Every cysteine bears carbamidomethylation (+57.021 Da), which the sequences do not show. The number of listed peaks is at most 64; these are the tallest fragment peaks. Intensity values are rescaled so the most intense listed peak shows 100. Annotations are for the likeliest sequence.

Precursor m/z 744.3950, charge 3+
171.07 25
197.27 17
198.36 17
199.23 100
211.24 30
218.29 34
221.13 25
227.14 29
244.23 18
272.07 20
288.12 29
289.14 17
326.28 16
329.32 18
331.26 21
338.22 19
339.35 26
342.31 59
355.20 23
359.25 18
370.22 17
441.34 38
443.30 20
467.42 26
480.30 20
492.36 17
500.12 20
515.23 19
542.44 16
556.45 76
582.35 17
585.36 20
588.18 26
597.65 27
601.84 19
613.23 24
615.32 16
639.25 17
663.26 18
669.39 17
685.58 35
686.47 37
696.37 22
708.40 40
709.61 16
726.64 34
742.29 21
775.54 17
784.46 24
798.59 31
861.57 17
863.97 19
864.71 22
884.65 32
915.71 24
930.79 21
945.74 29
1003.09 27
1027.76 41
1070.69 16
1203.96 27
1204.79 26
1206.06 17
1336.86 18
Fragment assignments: 199.23 a2, 218.29 y2, 227.14 b2, 331.26 y3, 342.31 b3, 441.34 y5-H2O, 556.45 y6, 615.32 b6-H2O, 669.39 y7 or y20(3+), 686.47 b7-H2O, 708.40 b14-H2O(2+), 798.59 y8, 863.97 y18(2+), 915.71 b18(2+), 945.74 y19(2+), 1003.09 y20(2+), 1027.76 y11
Sequence: ILDYGAAYTHVSAAELPGAIAK [probable, 90%]
Elemental formula: C102H159N25O31
Calculated monoisotopic mass: 2230.1634 Da
Precursor mass error: -0.1 ppm
Intensity explained: 39%
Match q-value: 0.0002
Protein match: Lactate utilization protein C (lutC, Q9RT57)
Residues: 52-73
Protein's organism: Deinococcus radiodurans
Observed mass: 2230.163 Da
Order not fixed by the main ion series: G5-V11, S12-A14, E15-L16, P17-G18, A21-K22

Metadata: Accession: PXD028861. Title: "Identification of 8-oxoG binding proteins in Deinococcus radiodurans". Sample species: Deinococcus radiodurans R1 = ATCC 13939 = DSM 20539. Recorded for this sample: strain: R1 (ATCC 13939); material: whole-cell lysate; genotype: wild type; treatment: 8-oxoG-modified RNA bait; medium: TGY; time: harvested at OD600 0.8; extract: RNA affinity pull-down eluate. Protease for the digest: trypsin. The fragments were produced by HCD. MS2 resolution: low (0.5 m/z tolerance).